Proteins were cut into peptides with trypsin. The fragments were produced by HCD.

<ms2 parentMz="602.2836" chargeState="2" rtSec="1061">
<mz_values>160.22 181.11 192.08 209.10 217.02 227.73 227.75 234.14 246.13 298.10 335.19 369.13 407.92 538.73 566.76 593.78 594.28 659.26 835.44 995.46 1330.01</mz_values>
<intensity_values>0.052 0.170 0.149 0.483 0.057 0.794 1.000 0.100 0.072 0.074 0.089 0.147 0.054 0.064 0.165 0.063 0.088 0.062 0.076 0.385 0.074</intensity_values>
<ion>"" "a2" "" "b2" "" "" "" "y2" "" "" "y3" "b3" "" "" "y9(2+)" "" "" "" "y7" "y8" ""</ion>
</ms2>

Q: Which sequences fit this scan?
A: AHC[Carbamidomethyl]IQQMTSK
How sure: 0.99

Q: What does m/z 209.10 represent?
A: m/z 209.10 = b2; the first 2 residues (AH), charge 1+.

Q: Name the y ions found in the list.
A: y2, y3, y7, y8 and y9.

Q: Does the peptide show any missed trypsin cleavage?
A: It has none.

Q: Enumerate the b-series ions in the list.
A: b2 and b3.